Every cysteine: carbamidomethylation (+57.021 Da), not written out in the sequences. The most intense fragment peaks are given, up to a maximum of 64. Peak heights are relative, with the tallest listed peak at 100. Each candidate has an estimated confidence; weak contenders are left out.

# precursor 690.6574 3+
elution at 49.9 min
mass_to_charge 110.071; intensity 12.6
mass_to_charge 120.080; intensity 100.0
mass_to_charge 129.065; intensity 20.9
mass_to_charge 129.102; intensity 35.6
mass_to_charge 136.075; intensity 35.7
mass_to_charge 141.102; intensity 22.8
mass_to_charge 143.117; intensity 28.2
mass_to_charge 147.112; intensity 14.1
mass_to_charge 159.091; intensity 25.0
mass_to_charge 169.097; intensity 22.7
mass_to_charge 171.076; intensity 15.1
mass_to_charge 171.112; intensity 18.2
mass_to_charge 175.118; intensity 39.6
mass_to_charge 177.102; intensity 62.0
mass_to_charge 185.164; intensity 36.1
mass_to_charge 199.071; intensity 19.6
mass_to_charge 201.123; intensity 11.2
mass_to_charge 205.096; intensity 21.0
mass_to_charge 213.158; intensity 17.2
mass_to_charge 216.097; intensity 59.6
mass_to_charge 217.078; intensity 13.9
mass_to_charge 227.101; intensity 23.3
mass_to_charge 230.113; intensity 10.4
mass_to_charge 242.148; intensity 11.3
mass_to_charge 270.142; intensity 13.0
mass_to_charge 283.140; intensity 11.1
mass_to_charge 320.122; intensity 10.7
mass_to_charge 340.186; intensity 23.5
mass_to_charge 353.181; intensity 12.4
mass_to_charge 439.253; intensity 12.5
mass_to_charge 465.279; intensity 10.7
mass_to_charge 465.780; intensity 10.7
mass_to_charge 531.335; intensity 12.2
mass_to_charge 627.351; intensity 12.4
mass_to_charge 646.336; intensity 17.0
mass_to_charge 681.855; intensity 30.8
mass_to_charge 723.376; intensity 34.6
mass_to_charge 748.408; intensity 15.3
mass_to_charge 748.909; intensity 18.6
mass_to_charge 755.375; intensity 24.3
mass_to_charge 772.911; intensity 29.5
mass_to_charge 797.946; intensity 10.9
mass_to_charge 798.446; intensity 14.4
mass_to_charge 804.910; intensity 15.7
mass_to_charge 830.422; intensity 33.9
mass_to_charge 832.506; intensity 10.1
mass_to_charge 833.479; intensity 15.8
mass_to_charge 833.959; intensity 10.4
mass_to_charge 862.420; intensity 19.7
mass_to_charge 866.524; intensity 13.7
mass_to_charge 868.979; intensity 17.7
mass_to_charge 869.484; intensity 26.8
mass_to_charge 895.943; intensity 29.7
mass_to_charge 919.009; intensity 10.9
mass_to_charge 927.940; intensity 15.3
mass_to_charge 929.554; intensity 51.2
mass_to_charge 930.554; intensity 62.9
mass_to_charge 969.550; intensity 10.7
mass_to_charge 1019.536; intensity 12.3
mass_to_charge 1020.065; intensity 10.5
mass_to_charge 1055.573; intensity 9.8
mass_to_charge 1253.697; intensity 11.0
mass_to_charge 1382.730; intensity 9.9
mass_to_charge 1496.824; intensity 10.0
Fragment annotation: 175.118 y1 +R | 531.335 y4 +TVR | 646.336 y11(2+) | 681.855 y12(2+) +A | 755.375 y13(2+) +M(ox) | 804.910 y14(2+) +V | 862.420 y15(2+) +D | 927.940 y16(2+) +M | 216.097 b2 +TN | 723.376 y13-64(2+) | 772.911 y14-64(2+) | 830.422 y15-64(2+) | 895.943 y16-64(2+) | 199.071 b2-17 | 120.080 imm. F
Top candidate: TNMDVM(ox)AALNEAFDTVRR, probable
Mods: oxidation on M6; Formula: C85H140N26O30S2; Monoisotopic mass: 2068.9670 Da; Mass error: -8.0 ppm; Cleavages seen: 8 of 17; Neutral mass: 2068.950 Da

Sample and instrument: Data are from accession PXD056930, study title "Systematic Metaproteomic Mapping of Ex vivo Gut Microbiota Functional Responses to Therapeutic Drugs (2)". Conditions of this sample: organism: human gut metagenome; material: feces (ex vivo cultured gut microbiota). The digest was prepared with trypsin. The instrument was Orbitrap Exploris 480, and the fragmentation method was HCD.